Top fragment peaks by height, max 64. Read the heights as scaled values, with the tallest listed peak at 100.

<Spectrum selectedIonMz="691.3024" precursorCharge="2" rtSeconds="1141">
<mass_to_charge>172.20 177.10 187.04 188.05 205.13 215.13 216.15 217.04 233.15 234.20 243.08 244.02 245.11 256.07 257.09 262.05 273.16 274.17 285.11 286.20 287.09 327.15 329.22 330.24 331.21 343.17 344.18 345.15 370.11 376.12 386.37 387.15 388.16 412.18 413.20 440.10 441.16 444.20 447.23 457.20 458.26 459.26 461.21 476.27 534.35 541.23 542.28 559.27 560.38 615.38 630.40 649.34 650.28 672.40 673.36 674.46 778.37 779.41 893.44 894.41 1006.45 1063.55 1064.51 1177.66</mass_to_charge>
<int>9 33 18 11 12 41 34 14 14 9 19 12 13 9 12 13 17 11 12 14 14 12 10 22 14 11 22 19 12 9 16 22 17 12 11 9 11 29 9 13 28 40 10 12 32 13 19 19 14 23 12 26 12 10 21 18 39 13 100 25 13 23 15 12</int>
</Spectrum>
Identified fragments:
  534.35 y5
  649.34 y6 +D
  778.37 y7 +E
  893.44 y8 +D
  1006.45 y9 +L
  1063.55 y10 +G
  1177.66 y11 +N
  205.13 b2 +GF
  376.12 b4 +NG
  177.10 a2
  447.23 y4 or y8²⁺
  650.28 y6 M+1
  779.41 y7 M+1
  894.41 y8 M+1
  1064.51 y10 M+1
Leading candidate: GFNGLDEDSGQSR (confidence 99%)
Mods: none | Precursor error: -0.2 ppm | Matched intensity: 32% | Bond coverage: 7 of 12 | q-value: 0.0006 | From protein: Extracellular solute-binding protein family 1 (Ccel_1133, B8HZZ0) | Organism: Ruminiclostridium cellulolyticum | Order not fixed by the main ion series: G1-F2, S9-R13

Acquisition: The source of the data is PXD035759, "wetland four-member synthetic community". Sample details: organism: Ruminiclostridium cellulolyticum + Desulfovibrio vulgaris + Methanospirillum hungatei + Methanosaeta concilii; strain: H10 + Hildenborough + JF-1 + GP6; material: cells (quad-culture cell pellet); medium: modified VM medium with 10 g/L cellulose. Digestion protease: trypsin. Acquired on LTQ Orbitrap Elite with HCD. Fragment m/z values are accurate only to about 0.5.